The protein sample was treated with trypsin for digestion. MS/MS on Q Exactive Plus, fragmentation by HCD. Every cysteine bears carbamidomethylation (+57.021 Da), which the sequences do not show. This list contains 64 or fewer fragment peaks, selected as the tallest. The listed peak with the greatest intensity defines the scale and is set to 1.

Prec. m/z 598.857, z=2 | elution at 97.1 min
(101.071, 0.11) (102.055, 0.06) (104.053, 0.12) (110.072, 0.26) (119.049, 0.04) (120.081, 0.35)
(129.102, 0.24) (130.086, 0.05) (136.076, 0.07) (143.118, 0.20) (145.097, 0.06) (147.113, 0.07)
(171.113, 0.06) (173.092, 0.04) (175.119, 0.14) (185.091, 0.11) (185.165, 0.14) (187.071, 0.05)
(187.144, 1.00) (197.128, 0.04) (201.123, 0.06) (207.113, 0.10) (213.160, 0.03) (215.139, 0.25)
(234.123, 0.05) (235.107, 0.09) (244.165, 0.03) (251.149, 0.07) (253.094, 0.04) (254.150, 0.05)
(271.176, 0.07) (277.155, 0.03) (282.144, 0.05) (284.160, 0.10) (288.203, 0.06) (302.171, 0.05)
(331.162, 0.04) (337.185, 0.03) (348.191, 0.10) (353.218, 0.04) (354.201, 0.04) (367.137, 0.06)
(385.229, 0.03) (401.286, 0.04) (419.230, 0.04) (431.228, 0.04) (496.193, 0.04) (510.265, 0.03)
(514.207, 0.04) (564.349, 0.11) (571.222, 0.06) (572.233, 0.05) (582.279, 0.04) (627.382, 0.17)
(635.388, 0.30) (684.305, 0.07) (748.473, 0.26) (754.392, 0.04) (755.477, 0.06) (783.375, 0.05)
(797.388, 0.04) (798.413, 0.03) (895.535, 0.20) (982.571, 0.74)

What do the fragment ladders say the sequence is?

With a charge of 2+, the precursor at m/z 598.857 amounts to 1195.699 Da as a neutral molecule.

y series from the C-terminal end, starting value H2O + H+ (19.018):
y1 175.119: +156.101 = R
y2 288.203: +113.084 = L/I
y3 401.286: +113.083 = L/I
y4 564.349: +163.063 = Y
y5 635.388: +71.039 = A
y6 748.473: +113.085 = L/I
y7 895.535: +147.062 = F
y8 982.571: +87.036 = S
The whole peptide (MH+) lies 214.14 above the last y ion, matching perhaps L/I + T (order unknown)

The b series is read from the N-terminus and starts from a proton (1.007):
b2 215.139: +214.132 = perhaps L/I + T (order unknown)
b3 302.171: +87.032 = S

Partial sequence: [214.132]SFLAYLLR. Leu and Ile weigh the same, so both are written L.

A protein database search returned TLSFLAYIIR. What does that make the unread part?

The gap of 214.132 is TL, calculated 214.132.
Peptide mass: 1195.696 Da (calculated).

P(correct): 99%
Fragment assignments: imm(F) 120.081 | imm(Y) 136.076 | y1 175.119 | a2 187.144 | b2-H2O 197.128 | int. LS 201.123 | int. SF-CO 207.113 | b2 215.139 | int. SF 235.107 | y2-NH3 271.176 | int. YI 277.155 | b3-H2O 284.160 | y2 288.203 | b3 302.171 | int. LSF 348.191 | y3 401.286 | int. SFLA 419.230 | b4-H2O 431.228 | y4 564.349 | y5 635.388 | y6 748.473 | y7 895.535 | y8 982.571